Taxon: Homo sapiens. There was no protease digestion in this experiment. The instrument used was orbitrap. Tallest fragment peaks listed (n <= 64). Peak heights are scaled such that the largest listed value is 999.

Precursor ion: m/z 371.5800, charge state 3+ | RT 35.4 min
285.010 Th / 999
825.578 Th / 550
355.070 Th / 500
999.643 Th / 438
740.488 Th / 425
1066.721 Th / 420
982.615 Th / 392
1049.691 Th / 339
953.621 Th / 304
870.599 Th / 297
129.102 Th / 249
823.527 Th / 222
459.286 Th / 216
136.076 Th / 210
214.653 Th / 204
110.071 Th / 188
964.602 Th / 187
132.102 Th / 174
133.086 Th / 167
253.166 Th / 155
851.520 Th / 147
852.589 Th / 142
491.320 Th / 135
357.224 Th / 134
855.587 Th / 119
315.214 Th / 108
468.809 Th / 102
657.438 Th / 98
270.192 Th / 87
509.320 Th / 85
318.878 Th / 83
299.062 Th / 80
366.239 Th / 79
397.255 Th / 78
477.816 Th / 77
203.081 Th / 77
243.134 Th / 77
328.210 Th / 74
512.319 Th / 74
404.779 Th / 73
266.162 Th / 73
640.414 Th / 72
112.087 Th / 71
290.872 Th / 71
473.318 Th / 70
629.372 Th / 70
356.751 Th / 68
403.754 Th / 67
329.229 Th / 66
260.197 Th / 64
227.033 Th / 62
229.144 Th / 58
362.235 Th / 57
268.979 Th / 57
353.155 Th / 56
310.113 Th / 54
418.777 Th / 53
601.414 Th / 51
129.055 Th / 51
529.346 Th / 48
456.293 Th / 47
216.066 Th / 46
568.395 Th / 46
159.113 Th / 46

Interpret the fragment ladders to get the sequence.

The precursor, m/z 371.5800 with charge state 3+, has neutral mass 1111.718 Da.

y series read C-terminus first; origin at water plus a proton (19.018):
y1 132.102: +113.084 = L/I
y ion 529.346: +397.244 = an unresolved gap
y ion 657.438: +128.092 = K
y ion 999.643: +342.205 = an unresolved gap
Whole peptide (MH+) minus the last y ion: 113.08 = L/I

From the N-terminus, the b series, with one proton (1.007) as its origin:
b2 270.192: +269.185 = a gap that fits L/I + R (order open)
b3 357.224: +87.032 = S
b4 456.293: +99.069 = V
b6 740.488: +284.195 = a gap that fits K + R (order open)
Going from the last b ion to the whole peptide (MH+ minus water): 354.23 = an unresolved gap

b 270.192 plus y 999.643 differs from the neutral mass plus two protons by 156.10 = R
b 740.488 plus y 529.346 differs from the neutral mass plus two protons by 156.10 = R
b 740.488 plus y 132.102 differs from the neutral mass plus two protons by 241.14 = a gap that fits L/I + Q (order open)

Together the steps give LRSVKR<gap 241.14>L, with each open stretch written as its mass. Leu and Ile weigh the same, so both are written L.

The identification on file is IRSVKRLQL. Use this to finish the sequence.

Gap 241.14 -> LQ (241.143)
Calculated mass 1111.719 Da; observed 1111.718 Da.

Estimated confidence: almost certain, 99%
Identified fragments: 132.102 y1 | 529.346 y4 | 657.438 y5 | 999.643 y8 | 270.192 b2 | 357.224 b3 | 456.293 b4 | 740.488 b6 | 491.320 b8^2 | 243.134 y2-NH3 | 512.319 y4-NH3 | 640.414 y5-NH3 | 982.615 y8-NH3 | 253.166 b2-NH3 | 362.235 b6-NH3^2 | 418.777 b7-NH3^2 | 964.602 b8-NH3 | 112.087 imm R-NH3